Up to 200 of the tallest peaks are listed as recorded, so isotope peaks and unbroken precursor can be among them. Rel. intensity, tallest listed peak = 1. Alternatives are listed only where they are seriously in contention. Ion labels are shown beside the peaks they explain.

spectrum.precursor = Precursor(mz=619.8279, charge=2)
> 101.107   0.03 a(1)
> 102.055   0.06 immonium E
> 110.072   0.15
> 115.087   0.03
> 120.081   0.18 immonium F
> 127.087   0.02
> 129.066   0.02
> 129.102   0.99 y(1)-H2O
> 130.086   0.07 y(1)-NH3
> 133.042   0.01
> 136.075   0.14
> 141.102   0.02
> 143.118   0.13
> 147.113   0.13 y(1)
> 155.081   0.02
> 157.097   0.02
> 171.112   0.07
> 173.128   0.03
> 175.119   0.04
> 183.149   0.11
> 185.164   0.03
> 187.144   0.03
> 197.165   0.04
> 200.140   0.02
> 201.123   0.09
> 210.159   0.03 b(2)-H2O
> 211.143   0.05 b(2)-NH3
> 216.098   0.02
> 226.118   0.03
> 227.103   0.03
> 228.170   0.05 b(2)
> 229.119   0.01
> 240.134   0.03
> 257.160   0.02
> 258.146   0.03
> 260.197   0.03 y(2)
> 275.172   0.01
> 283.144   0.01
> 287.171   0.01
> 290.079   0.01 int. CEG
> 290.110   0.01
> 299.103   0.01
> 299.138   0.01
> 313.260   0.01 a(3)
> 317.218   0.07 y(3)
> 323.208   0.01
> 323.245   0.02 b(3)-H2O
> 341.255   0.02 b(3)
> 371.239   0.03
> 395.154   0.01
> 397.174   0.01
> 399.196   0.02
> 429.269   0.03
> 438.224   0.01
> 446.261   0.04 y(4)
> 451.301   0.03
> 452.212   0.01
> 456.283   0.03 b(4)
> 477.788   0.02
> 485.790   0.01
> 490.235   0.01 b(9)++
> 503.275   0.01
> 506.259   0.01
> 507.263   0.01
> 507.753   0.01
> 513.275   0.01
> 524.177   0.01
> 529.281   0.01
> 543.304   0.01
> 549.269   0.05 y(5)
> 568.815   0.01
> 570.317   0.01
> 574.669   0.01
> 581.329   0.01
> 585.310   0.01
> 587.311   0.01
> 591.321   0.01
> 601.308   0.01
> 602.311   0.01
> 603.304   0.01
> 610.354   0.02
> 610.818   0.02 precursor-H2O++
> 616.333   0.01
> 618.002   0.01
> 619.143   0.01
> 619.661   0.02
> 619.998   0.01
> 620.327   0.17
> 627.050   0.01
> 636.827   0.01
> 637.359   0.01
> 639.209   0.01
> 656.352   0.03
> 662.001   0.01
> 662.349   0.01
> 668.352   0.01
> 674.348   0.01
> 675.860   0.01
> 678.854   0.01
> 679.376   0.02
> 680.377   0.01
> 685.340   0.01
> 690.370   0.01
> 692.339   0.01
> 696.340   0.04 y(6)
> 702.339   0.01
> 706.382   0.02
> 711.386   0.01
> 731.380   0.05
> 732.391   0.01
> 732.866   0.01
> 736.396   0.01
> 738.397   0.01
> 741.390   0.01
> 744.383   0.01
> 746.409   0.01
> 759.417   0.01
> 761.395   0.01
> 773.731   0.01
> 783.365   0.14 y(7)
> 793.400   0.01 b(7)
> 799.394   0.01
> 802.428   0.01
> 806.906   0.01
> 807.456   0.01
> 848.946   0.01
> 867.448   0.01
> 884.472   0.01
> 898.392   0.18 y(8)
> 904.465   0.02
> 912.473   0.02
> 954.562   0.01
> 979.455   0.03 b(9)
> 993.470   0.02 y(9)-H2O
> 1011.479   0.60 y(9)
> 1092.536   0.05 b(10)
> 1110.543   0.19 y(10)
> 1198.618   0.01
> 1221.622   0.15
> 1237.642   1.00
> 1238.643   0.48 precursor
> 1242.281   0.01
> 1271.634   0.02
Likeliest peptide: KVLDSFCEGLK
Confidence: very strong, 99%
Chemical formula: C55H91N13O17S | Bond coverage: 10 of 10 | Source protein: Hemoglobin fetal subunit beta (P02081) | Protein positions: 65-75 | Organism: Bos taurus | Stretches of unproven order: none

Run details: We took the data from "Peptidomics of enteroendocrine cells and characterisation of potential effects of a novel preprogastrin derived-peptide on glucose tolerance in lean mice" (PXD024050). The sample analysed here came from Mus musculus. Digestion of the proteins employed trypsin. Source instrument: Q Exactive.